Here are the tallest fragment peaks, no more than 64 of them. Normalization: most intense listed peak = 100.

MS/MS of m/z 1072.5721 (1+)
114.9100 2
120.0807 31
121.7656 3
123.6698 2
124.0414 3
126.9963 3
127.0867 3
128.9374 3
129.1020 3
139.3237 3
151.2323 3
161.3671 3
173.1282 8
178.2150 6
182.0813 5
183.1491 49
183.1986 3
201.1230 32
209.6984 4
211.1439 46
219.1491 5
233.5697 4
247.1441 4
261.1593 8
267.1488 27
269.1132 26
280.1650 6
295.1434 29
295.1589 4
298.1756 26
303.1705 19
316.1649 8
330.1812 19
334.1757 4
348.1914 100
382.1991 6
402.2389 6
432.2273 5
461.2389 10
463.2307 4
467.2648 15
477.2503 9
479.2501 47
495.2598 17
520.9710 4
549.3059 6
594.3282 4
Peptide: SLFFVPLSY (very high)
Modified residues: none
Precursor error: +0.7 ppm
Share of listed intensity explained: 80%
Bonds covered: 7 of 8
From protein: Endosomal/lysosomal proton channel TMEM175 (TMEM175, Q9BSA9)
Position in protein: 203-211
Protein's organism: Homo sapiens
Residues the ladder does not order: S1-L2
Interpreted peaks: 120.08 is imm. F, 173.13 is a2, 182.08 is y1, 183.15 is PL-CO internal, 201.12 is b2, 211.14 is PL internal, 219.15 is FV-CO internal, 247.14 is FV internal, 261.16 is LF internal, 267.15 is FF-CO internal, 269.11 is y2, 280.17 is PLS-H2O internal, 295.14 is FF internal, 298.18 is PLS internal, 348.19 is b3, 382.20 is y3, 461.24 is y4-H2O, 467.26 is a4, 477.25 is b4-H2O, 479.25 is y4, 495.26 is b4, 594.33 is b5

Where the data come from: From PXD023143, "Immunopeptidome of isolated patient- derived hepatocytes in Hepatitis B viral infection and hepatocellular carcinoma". Organism: Homo sapiens. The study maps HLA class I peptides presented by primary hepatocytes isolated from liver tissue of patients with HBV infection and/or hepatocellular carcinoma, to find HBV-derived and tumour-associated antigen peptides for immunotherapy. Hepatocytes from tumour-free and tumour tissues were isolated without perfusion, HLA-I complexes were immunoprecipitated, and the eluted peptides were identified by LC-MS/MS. Recorded for this sample: extract: HLA-I bound peptides (immunoprecipitation). Proteolytic digestion was not part of the sample preparation. Mass spectrometer Orbitrap Fusion Lumos, fragmentation HCD.